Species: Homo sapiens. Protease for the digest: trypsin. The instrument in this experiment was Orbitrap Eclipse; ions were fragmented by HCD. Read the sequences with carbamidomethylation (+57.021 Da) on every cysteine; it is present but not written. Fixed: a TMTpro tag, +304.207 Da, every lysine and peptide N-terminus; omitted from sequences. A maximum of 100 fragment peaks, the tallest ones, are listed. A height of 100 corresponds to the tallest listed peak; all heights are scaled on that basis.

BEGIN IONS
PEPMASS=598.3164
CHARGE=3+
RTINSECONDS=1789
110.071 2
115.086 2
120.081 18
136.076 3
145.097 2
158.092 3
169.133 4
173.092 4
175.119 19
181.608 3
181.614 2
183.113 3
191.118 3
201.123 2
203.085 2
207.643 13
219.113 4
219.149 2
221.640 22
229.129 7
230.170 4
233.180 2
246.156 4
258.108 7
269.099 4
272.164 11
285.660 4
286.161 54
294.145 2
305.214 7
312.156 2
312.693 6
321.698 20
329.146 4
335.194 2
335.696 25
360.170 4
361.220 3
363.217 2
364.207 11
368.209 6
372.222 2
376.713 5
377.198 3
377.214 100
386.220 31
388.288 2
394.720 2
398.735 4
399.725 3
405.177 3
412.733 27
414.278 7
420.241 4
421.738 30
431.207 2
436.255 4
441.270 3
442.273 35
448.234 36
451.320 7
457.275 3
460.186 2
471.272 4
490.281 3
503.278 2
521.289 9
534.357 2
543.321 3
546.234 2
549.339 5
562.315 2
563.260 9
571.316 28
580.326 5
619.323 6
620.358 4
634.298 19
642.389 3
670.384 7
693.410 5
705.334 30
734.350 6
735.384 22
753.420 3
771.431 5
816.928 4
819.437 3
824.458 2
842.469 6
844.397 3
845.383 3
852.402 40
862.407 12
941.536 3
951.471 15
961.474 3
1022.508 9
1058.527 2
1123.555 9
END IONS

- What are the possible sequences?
  HEVTAVFAADAMAR, 0.99

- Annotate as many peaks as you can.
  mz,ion
377.214,b4-H2O++
286.161,b2++
852.402,y8
448.234,y4
442.273,b1
386.220,b4++
705.334,y7
421.738,b5++
571.316,b2
412.733,b5-H2O++
335.696,b3++
221.640,b1++
634.298,y6
175.119,y1
120.081,Imm-F
951.471,y9
563.260,y5
1022.508,y10
1123.555,y11
229.129,y2-NH3
258.108,int. AAD
305.214,tag ion
414.278,a1
670.384,b3
842.469,b5
580.326,b8++
771.431,b4
360.170,y3-NH3
246.156,y2
471.272,b6++
329.146,int. AADA
219.113,int. FA
173.092,int. TA
158.092,y1-NH3
191.118,int. FA-CO
183.113,int. VT-H2O
377.198,y3
941.536,b6
753.420,b4-H2O
405.177,int. FAAD
543.321,a2
642.389,a3
824.458,b5-H2O
110.071,Imm-H
145.097,int. TA-CO
546.234,y5-NH3
201.123,int. VT
203.085,int. AM
431.207,y4-NH3

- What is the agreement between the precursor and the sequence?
  m/z (calc) = 598.3160; error = +0.6 ppm.